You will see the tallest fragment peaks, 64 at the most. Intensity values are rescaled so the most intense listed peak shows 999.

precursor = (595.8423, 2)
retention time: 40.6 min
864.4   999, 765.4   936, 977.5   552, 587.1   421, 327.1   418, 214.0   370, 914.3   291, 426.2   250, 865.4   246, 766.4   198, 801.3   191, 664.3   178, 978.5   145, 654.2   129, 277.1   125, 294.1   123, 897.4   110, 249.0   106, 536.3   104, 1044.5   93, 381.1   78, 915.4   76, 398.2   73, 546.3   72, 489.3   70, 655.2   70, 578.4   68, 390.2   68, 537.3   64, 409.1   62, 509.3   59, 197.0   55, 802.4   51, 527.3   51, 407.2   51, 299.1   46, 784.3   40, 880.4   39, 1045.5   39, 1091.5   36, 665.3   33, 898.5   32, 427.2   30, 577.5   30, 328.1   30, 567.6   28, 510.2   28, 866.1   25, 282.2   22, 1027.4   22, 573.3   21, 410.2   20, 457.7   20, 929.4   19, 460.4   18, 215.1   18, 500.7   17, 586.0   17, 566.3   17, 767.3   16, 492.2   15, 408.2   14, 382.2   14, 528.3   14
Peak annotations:
197.0: b2-17
214.0: b2
277.1: y2-17
294.1: y2
299.1: a3
327.1: b3
390.2: y3-17
398.2: a4
407.2: y3
409.1: b4-17
410.2: b4-17 M+1
426.2: b4
427.2: b4 M+1
489.3: y8^2+
509.3: b5-18
527.3: b5
528.3: b5 M+1
536.3: y4
546.3: y9^2+
587.1: parent-18^2+
664.3: y5
665.3: y5 M+1
765.4: y6
784.3: b7
864.4: y7
865.4: y7 M+1
880.4: b8-17
897.4: b8
898.5: b8 M+1
977.5: y8
978.5: y8 M+1
1044.5: b9
1045.5: b9 M+1
1091.5: y9
Leading candidate: VNIVTQEIFK
Posterior probability: 99%
PTMs: none
Calculated monoisotopic mass: 1189.6707 Da
Bonds covered: 9 of 9
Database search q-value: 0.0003
Measured neutral mass: 1189.670 Da
Order not shown by the fragments: none

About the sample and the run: The sample: run type: standard; material: synthetic tryptic peptide pool. Instrument and fragmentation method: Orbitrap Fusion ETD, CID. Fragment tolerance: 0.5 m/z. These are synthetic peptides, not a digest.